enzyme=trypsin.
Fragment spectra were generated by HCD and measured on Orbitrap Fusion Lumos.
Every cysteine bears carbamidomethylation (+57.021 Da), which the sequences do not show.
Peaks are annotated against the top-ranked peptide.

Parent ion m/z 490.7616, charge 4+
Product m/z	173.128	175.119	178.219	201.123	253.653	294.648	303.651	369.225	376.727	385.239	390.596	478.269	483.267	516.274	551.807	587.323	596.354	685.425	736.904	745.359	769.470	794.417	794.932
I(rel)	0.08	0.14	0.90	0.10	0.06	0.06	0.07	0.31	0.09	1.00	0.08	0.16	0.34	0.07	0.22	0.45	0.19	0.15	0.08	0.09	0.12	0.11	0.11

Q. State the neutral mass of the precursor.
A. 1959.017 Da, the result of (m/z minus 1.00728) times 4.

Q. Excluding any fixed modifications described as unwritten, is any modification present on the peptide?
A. Yes, this peptide has a diglycine remnant of ubiquitin on K7.

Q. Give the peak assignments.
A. {"y(1)": 175.119, "y(6)": 769.470, "y(6)(2+)": 385.239, "y(8)(2+)": 478.269, "y(9)(2+)": 551.807, "y(10)(2+)": 587.323, "y(12)(2+)": 736.904, "y(13)(2+)": 794.417, "b(2)": 201.123, "y(6)-17(2+)": 376.727, "a(2)": 173.128}

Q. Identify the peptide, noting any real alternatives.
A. LSTADGK[+114.0429]AFADPEVLRR
Estimated confidence: 99%

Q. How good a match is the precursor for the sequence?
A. We calculate m/z 490.7616, so the error is 0.0 ppm.

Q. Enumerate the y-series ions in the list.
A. y1, y6, y8, y9, y10, y12 and y13.